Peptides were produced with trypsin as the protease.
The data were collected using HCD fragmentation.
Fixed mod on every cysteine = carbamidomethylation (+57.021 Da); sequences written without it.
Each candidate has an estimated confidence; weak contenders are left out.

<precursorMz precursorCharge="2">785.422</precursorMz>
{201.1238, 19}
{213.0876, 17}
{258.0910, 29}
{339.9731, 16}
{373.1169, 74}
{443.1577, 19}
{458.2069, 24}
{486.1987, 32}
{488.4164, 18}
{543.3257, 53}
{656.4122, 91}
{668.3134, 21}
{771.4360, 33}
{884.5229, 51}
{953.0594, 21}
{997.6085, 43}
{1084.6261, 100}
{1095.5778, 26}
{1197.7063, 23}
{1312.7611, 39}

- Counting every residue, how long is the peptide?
  The peptide has 14 residues.

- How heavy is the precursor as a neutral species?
  In daltons, 1568.829, from (m/z − 1.00728) × 2.

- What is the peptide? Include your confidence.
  {"CPDLSLIDLPGITR": "very strong, 99%"}

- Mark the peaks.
  1084.6261 (y10), 656.4122 (y6), 373.1169 (b3), 543.3257 (y5), 884.5229 (y8), 997.6085 (y9), 1312.7611 (y12), 771.4360 (y7), 486.1987 (b4), 258.0910 (b2), 458.2069 (a4), 1197.7063 (y11), 668.3134 (b6-H2O), 201.1238 (internal LS), 213.0876 (internal PD)

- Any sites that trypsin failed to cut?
  No missed sites.

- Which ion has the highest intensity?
  m/z 1084.6261 is identified as y10, representing the last 10 residues (SLIDLPGITR), charge 1+.

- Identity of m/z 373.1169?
  You are looking at b3 at m/z 373.1169, which corresponds to the first 3 residues (CPD), charge 1+.